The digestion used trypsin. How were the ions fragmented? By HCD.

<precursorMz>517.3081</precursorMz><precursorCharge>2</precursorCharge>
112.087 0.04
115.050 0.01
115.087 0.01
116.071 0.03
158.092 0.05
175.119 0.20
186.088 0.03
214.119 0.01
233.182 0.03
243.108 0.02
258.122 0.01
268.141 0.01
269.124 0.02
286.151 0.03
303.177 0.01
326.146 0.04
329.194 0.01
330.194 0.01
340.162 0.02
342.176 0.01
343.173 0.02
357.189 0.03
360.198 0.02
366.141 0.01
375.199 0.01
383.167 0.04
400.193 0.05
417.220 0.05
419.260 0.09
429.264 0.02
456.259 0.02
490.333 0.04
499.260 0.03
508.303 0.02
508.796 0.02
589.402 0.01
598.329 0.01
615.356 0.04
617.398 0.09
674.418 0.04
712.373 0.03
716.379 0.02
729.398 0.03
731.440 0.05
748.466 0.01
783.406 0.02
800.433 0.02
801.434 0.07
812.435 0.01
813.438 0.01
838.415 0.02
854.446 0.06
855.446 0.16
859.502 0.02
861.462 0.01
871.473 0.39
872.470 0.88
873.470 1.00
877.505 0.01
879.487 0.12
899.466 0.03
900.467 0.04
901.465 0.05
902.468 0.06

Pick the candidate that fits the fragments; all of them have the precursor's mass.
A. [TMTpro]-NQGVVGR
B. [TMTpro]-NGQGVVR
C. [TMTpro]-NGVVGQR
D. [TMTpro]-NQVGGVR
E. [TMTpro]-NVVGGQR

[TMTpro]-NVVGGQR (E). Series b and y, matched ions: 4 for A, 4 for B, 8 for C, 4 for D and 10 for E.

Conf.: 95%
Peak labels: immonium R-NH3 = 112.087, y1-NH3 = 158.092, y1 = 175.119, int VGG = 214.119, int GGQ = 243.108, y2-NH3 = 286.151, y2 = 303.177, int VGGQ = 342.176, y3-NH3 = 343.173, y3 = 360.198, y4-NH3 = 400.193, y4 = 417.220, b1 = 419.260, a2 = 490.333, y5-NH3 = 499.260, prec-H2O(2+) = 508.303, prec-NH3(2+) = 508.796, a3 = 589.402, y6-NH3 = 598.329, y6 = 615.356, b3 = 617.398, b4 = 674.418, b5 = 731.440, b6 = 859.502